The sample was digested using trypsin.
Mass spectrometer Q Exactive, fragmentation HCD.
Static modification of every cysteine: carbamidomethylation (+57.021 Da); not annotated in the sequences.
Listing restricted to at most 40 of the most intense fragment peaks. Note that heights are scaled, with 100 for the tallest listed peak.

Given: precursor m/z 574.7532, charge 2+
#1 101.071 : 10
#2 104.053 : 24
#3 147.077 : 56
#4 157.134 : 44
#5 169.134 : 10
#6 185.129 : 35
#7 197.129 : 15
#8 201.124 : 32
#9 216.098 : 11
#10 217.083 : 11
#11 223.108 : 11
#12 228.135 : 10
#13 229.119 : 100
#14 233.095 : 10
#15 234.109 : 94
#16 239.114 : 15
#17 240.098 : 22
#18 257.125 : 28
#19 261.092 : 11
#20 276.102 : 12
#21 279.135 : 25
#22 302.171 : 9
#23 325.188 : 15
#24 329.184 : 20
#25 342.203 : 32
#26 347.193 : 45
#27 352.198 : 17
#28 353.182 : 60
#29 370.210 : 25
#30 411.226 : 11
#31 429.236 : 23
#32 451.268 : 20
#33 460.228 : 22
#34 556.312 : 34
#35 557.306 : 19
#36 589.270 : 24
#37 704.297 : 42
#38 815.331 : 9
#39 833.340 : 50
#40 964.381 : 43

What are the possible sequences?
ALMEDEGGNGR
Assignment confidence: secure
Could also be: nothing close

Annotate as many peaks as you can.
460.228 y5; 589.270 y6; 704.297 y7; 833.340 y8; 964.381 y9; 185.129 b2; 815.331 y8-H2O; 157.134 a2; 104.053 imm M

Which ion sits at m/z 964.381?
That peak, m/z 964.381, is y9: the last 9 residues (MEDEGGNGR), charge 1+.